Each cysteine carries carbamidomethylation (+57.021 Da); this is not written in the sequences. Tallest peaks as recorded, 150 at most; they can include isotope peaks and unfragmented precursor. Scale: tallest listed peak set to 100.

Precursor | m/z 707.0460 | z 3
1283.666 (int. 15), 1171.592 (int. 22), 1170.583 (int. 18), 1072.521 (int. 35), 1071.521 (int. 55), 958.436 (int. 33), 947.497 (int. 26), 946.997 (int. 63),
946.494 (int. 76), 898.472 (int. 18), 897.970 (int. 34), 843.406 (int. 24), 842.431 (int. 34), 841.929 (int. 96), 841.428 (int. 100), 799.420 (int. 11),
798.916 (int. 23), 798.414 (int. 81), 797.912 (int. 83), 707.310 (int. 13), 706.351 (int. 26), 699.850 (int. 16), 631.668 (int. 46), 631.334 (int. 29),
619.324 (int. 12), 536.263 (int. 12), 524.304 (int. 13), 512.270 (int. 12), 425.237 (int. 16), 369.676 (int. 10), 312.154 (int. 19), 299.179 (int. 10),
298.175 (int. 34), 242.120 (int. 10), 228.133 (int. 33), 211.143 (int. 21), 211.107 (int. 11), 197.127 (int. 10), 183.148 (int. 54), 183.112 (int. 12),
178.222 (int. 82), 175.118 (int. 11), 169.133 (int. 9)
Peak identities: 175.118 -> y1+ +R | 619.324 -> y5+ | 843.406 -> y7+ +HS | 958.436 -> y8+ +D | 1071.521 -> y9+ +I | 536.263 -> y9++ | 1170.583 -> y10+ +V | 1283.666 -> y11+ +L | 699.850 -> y12++ +D | 797.912 -> y14++ +PV | 841.428 -> y15++ +S | 897.970 -> y16++ +L | 946.494 -> y17++ +P | 631.334 -> y17+++ | 228.133 -> b2+ +IN | 211.107 -> b2-NH3+ | 169.133 -> internal-PV-CO | 183.148 -> internal-PL-CO | 197.127 -> internal-PV | 211.143 -> internal-PL | 298.175 -> internal-PLS | 312.154 -> internal-PVD | 425.237 -> internal-PVDL | 524.304 -> internal-PVDLV | 299.179 -> internal-PLS iso1 | 631.668 -> y17+++ iso1 | 798.414 -> y14++ iso1 | 798.916 -> y14++ iso2 | 799.420 -> y14++ iso3 | 841.929 -> y15++ iso1 | 842.431 -> y15++ iso2 | 898.472 -> y16++ iso1 | 946.997 -> y17++ iso1 | 947.497 -> y17++ iso2 | 1072.521 -> y9+ iso1 | 1171.592 -> y10+ iso1
Rank 1: INPLSPVDLVIDHSVMVDR (99%)
Modifications: none
Calculated monoisotopic mass: 2118.1143 Da
Precursor mass error: +0.9 ppm
Explained intensity: 88%
Cleavages seen: 12 of 18

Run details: The protein sample was treated with trypsin for digestion. Instrument: Orbitrap Fusion Lumos, HCD.